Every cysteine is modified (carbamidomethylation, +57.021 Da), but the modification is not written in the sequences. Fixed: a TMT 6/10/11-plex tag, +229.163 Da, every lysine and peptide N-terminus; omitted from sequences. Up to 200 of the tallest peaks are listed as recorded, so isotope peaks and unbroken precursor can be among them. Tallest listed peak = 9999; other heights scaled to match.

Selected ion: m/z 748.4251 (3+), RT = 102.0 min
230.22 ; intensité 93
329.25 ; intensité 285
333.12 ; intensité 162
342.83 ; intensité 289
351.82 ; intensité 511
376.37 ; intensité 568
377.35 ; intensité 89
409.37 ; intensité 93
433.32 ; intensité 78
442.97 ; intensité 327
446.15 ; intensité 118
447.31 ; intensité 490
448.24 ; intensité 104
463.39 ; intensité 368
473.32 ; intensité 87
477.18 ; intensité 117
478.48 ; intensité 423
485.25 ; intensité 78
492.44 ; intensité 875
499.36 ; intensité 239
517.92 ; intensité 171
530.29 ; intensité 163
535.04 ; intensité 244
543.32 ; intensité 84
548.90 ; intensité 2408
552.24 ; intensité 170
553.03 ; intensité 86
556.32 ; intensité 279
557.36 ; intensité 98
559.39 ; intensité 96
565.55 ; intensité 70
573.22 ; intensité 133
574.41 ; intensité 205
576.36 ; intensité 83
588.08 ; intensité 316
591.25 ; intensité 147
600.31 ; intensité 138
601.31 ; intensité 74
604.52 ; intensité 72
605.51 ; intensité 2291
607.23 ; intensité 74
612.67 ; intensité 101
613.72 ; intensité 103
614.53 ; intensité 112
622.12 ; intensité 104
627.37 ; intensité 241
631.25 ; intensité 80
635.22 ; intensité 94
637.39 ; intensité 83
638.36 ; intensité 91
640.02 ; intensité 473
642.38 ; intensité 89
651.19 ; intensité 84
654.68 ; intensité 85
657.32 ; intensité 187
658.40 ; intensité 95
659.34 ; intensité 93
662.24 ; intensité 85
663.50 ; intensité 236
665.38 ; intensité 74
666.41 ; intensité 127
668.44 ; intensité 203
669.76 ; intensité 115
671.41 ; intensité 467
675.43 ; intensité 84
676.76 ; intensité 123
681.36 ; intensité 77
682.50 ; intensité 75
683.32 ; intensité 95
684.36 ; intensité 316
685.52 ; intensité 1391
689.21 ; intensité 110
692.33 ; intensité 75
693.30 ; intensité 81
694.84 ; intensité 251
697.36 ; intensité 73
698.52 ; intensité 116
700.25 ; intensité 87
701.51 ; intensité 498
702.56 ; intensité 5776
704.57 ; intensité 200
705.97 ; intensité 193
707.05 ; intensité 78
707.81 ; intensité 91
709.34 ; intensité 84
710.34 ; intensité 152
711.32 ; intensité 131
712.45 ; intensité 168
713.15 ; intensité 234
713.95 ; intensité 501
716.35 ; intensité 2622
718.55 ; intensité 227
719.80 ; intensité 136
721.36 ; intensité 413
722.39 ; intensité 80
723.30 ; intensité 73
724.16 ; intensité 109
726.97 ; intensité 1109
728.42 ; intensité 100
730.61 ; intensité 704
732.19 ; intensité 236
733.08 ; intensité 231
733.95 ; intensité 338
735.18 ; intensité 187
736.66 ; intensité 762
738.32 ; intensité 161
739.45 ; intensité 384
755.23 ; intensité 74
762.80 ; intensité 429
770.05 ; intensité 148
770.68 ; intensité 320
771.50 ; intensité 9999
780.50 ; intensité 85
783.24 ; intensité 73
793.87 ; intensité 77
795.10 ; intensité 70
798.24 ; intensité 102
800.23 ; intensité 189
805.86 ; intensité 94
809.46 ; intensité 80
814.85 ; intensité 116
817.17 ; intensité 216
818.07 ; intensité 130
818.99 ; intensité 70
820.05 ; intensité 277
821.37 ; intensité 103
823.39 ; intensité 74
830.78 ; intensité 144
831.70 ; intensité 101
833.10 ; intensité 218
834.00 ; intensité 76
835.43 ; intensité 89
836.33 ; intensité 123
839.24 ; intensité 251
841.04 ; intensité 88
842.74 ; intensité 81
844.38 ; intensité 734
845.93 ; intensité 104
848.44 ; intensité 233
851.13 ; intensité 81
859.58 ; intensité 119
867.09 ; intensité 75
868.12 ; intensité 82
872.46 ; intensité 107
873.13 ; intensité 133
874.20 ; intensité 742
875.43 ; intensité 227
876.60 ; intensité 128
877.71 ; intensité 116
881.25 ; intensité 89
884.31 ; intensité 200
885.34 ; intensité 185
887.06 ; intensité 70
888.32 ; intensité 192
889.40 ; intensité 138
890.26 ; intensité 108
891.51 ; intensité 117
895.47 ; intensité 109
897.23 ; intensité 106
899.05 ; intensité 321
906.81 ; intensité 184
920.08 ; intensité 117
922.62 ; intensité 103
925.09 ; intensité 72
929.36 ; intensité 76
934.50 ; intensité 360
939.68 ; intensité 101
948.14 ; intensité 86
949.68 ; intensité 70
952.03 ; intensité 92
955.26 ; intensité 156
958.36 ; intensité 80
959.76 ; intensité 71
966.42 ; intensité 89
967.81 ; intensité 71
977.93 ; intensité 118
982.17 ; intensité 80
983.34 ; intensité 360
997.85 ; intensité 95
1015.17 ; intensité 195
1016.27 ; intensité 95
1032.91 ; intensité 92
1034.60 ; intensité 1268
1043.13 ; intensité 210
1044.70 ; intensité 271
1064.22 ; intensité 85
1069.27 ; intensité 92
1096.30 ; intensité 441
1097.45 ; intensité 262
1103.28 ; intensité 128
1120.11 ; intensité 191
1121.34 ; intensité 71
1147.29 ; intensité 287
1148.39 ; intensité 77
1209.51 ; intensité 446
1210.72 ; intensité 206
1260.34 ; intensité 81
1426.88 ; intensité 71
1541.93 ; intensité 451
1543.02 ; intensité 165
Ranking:
* VRGDINVLLCGDPGTAK (99%)
Explained intensity: 47%
Backbone bonds with an ion: 11 of 16
Protein match: DNA replication licensing factor MCM2 (MCM2, P49736)
Neutral mass: 2242.253 Da
Order not shown by the fragments: V1-I5, C10-G11
Annotation: 351.82 y5++, 376.37 y1, 377.35 y1 isotope, 442.97 b6++, 447.31 y2, 448.24 y2 isotope, 492.44 b7++, 548.90 b8++, 574.41 y9++, 605.51 y4 or b9++, 685.52 b10++ or y5-NH3, 702.56 y5, 713.95 b11++, 770.68 b5, 771.50 b12++, 820.05 b13++, 848.44 b14++, 899.05 b15++, 934.50 b16++, 1034.60 y8, 1541.93 b12, 1543.02 b12 isotope

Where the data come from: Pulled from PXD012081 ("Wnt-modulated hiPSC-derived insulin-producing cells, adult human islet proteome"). Source species: Homo sapiens. Sample conditions: run type: fraction series; material: hiPSC-derived pancreatic endocrine cells and adult pancreatic islets (mixed in TMT pool); extract: basic pH reversed-phase peptide fraction. Digestion protease: trypsin. The spectra come from Orbitrap Fusion, and fragmentation was by CID. Fragment m/z values are accurate only to about 0.5.